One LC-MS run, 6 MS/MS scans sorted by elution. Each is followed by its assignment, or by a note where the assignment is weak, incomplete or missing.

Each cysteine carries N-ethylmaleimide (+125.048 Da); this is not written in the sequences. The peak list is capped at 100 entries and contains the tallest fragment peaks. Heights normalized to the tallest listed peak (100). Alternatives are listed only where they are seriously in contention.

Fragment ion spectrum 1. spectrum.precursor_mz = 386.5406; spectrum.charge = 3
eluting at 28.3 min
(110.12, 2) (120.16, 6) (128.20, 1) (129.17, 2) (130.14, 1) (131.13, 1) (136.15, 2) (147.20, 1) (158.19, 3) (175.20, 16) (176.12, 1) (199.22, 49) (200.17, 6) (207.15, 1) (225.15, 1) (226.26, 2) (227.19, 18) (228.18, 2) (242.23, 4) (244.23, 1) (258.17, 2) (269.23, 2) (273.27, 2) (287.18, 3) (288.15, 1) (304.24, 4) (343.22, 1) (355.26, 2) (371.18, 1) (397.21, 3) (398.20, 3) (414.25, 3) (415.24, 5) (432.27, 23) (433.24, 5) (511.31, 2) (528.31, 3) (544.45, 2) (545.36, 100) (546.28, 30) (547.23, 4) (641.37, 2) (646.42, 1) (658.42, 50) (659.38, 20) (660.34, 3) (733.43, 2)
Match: none found
Measured neutral mass: 1156.600 Da

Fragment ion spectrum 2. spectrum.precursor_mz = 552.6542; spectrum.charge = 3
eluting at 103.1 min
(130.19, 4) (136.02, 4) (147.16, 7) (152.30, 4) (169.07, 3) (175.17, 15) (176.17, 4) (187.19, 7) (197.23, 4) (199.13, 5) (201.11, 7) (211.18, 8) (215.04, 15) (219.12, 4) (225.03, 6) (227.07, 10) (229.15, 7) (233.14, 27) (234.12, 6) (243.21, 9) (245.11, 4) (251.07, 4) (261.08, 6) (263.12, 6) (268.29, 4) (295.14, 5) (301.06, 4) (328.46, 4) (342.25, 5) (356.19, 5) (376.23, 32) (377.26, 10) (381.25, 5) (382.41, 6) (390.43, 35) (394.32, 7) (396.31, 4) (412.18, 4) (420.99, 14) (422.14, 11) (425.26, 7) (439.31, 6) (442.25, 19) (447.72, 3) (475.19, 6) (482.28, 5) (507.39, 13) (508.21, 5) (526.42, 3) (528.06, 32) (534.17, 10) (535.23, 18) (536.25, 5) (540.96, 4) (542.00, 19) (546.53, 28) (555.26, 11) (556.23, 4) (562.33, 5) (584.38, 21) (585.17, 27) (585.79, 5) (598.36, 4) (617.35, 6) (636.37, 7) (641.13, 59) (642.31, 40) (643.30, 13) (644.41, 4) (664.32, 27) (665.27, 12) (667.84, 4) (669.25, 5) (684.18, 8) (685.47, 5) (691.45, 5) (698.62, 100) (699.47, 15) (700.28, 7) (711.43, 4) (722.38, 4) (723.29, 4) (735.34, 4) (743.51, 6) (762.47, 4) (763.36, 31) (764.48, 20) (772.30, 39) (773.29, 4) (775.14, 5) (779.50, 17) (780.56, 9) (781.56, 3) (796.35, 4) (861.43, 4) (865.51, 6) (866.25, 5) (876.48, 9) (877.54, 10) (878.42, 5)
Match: no peptide assigned
Measured neutral mass: 1654.941 Da

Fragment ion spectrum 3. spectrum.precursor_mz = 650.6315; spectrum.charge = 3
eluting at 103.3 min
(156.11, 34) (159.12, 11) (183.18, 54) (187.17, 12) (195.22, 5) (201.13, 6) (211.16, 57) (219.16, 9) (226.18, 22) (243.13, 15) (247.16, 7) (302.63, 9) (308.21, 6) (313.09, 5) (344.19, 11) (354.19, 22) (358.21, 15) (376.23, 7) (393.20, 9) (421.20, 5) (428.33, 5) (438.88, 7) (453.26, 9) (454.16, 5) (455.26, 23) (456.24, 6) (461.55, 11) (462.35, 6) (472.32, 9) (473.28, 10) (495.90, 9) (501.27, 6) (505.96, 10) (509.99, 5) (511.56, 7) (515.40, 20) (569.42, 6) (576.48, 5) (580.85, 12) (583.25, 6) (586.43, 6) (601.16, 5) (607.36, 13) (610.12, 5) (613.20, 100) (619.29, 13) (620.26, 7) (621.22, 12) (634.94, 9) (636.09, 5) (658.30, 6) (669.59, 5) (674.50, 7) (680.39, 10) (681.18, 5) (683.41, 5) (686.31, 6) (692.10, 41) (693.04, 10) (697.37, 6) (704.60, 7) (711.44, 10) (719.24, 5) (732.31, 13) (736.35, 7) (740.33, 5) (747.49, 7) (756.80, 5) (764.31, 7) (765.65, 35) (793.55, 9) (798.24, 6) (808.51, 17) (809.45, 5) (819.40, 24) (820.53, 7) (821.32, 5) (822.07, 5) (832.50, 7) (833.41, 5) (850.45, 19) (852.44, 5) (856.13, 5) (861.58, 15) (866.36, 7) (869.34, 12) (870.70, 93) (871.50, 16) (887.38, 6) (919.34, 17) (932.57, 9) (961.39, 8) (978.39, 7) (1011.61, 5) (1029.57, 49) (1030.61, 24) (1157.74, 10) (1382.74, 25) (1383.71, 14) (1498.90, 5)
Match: unassigned
Measured neutral mass: 1948.873 Da

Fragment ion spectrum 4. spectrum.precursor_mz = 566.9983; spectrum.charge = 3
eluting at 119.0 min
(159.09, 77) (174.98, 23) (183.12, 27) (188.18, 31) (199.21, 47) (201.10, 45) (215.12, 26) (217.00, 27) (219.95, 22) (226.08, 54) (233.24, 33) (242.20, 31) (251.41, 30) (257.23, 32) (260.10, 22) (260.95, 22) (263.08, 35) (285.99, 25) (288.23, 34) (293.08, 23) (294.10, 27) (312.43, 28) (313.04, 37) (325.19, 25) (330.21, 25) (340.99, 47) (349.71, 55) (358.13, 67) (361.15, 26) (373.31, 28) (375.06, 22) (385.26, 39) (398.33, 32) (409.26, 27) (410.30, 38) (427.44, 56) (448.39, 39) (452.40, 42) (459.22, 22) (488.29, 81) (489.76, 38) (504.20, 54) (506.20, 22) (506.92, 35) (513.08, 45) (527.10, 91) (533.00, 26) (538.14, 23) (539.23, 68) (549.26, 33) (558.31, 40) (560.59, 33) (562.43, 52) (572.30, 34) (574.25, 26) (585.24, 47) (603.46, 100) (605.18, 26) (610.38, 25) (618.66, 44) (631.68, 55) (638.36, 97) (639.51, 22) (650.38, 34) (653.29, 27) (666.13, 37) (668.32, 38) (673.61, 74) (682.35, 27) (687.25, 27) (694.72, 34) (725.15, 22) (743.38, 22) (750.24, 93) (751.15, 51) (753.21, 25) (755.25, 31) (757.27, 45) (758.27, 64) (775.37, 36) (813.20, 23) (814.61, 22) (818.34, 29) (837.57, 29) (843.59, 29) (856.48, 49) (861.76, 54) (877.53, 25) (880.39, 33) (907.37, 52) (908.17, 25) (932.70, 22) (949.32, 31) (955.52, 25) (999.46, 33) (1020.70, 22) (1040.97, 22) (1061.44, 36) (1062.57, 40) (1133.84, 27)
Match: unknown
Measured neutral mass: 1697.973 Da

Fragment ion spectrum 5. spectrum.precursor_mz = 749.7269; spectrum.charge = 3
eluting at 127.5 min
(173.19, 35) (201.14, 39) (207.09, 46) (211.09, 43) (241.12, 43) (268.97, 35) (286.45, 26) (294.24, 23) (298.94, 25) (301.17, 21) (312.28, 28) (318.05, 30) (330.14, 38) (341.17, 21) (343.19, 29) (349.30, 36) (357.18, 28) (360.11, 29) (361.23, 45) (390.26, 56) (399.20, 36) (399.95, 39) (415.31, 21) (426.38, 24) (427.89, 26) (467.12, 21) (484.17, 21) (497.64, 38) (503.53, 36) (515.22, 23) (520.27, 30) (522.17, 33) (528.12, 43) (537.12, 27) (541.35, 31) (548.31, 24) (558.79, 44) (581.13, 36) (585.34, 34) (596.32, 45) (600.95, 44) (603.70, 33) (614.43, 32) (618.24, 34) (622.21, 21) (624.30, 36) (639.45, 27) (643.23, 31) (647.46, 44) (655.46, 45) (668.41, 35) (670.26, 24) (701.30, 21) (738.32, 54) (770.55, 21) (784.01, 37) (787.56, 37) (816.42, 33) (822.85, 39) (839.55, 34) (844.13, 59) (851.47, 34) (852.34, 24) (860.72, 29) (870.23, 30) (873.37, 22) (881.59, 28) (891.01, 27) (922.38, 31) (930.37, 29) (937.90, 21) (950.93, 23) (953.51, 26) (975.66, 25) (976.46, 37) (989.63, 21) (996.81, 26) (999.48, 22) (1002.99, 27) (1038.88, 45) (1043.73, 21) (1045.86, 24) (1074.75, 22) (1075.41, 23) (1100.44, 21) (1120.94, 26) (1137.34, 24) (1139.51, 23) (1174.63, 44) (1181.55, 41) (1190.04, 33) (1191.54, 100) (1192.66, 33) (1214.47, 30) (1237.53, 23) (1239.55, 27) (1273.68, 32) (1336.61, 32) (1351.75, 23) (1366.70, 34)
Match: unassigned
Measured neutral mass: 2246.159 Da

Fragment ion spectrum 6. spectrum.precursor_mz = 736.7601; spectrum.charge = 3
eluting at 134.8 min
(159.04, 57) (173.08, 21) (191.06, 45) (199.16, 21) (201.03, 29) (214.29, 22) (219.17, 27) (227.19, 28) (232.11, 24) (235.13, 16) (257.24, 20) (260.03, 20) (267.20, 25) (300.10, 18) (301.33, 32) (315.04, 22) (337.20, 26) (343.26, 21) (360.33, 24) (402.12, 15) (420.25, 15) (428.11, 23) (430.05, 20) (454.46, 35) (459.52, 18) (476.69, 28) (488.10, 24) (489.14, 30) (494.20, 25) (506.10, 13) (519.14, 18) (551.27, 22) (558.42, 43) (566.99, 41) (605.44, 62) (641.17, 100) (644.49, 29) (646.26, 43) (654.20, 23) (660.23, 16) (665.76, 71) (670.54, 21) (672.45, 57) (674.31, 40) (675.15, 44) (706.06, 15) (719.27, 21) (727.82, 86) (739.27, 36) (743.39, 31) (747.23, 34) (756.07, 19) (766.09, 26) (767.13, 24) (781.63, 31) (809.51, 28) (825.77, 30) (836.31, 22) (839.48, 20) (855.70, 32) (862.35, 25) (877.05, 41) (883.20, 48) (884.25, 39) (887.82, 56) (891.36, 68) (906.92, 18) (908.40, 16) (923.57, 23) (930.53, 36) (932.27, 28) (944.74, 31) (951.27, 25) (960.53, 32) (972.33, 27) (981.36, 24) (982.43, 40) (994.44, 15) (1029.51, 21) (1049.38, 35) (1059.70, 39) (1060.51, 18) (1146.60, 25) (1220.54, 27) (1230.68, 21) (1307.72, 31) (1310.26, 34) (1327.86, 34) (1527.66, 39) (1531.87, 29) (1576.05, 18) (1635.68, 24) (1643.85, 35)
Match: unknown
Measured neutral mass: 2207.258 Da

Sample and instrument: Species in the dataset: Homo sapiens and Mus musculus. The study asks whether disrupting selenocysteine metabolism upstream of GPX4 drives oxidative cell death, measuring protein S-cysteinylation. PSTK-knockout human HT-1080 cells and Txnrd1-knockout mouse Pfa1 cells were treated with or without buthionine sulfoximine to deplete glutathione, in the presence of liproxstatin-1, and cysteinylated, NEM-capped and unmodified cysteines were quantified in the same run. The peptides result from digestion with trypsin. MS2 spectra: HCD, acquired on Orbitrap Fusion Lumos. Fragment masses are of low resolution, good to about 0.5 m/z.